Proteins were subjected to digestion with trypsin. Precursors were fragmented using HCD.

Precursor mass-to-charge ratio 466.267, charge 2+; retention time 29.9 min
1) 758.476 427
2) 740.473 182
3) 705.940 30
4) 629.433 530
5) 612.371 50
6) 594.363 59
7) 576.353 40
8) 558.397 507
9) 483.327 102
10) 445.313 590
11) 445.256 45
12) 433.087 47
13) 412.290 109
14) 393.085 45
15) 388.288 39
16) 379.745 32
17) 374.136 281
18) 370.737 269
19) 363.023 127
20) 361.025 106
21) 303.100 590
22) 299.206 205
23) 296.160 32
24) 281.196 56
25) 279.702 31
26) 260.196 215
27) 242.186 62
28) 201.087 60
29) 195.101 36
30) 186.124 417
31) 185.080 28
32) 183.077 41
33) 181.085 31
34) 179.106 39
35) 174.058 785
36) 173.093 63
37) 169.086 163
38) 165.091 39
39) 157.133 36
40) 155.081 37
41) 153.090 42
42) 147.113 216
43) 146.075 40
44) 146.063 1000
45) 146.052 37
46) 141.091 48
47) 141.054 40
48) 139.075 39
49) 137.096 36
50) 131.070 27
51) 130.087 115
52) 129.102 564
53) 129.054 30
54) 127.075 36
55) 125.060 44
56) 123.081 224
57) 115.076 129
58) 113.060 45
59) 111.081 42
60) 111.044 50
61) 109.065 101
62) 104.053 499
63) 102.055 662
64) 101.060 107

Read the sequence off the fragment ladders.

Since the precursor at m/z 466.267 has charge 2+, its neutral mass is 930.519 Da.

y ladder as read from the C-terminus, with water plus a proton (19.018) as the base:
y1 147.113: +128.095 = K
y2 260.196: +113.083 = L/I
y3 388.288: +128.092 = K
y4 445.313: +57.025 = G
y5 558.397: +113.084 = L/I
y6 629.433: +71.036 = A
y7 758.476: +129.043 = E
From the final y ion to the full peptide (MH+): 173.05 = M with the terminal +42.01

b series, N-terminal residue first, counted from a proton (1.007):
b1 174.058: +173.051 = M with the terminal +42.01
b2 303.100: +129.042 = E
b3 374.136: +71.036 = A

matched_peptide = [+42.0106]-MEALGKLK; calculated_mass = 930.521 Da. The masses do not tell L from I, so that choice is not read from the ladders.

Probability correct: 0.99
Matched peaks:
y1 +K 147.113
y2 +L 260.196
y3 +K 388.288
y4 +G 445.313
y5 +L 558.397
y5 2+ 279.702
y6 +A 629.433
y7 +E 758.476
y7 2+ 379.745
b1 +[+42.0106]-M 174.058
b2 +E 303.100
b3 +A 374.136
y1-H2O 129.102
y1-NH3 130.087
y2-H2O 242.186
y7-H2O 740.473
y7-H2O 2+ 370.737
a1 146.063
internal EA-CO 173.093
internal EA-H2O 183.077
internal GK 186.124
internal EA 201.087
internal LGK 299.206
internal LGKL 412.290
E immonium 102.055
M immonium 104.053